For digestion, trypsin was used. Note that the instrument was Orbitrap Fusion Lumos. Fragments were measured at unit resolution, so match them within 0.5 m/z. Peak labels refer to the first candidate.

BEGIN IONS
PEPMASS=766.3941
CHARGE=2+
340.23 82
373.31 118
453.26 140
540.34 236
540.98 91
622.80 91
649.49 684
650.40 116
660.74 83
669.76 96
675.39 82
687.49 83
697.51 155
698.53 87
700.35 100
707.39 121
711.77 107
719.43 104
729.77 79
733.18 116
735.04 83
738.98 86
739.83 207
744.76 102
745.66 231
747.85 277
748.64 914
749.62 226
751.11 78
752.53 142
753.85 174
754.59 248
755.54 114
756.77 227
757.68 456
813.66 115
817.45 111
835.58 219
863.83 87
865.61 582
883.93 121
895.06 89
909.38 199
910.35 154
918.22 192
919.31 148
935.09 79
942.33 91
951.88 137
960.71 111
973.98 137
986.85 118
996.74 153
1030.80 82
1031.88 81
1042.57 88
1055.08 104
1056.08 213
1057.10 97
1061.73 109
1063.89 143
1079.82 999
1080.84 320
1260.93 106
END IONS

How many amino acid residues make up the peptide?
It has 13 residues.

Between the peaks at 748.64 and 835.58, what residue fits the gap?
The separation is 86.94, consistent with serine (S) at residue mass 87.03.

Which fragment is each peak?
m/z 373.31: y3
m/z 649.49: y5
m/z 748.64: y6
m/z 835.58: y7
m/z 1079.82: y9
m/z 340.23: b3
m/z 453.26: b4
m/z 697.51: b6
m/z 1030.80: b9
m/z 1260.93: b11
m/z 865.61: b8-H2O
m/z 757.68: parent-H2O 2+
m/z 650.40: y5 13C
m/z 698.53: b6 13C
m/z 749.62: y6 13C
m/z 1080.84: y9 13C

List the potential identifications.
[-17.0265]-QVELPFSVFETPR (very high)

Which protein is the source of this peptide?
Glucose-1-phosphate adenylyltransferase (SELMODRAFT_149205, D8RRG9), residues 85 to 97 (other genes whose proteins hold it: 1).

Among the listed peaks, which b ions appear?
b3, b4, b6, b9 and b11.

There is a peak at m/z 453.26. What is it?
The signal at m/z 453.26 corresponds to b4, namely the first 4 residues (QVEL), charge 1+.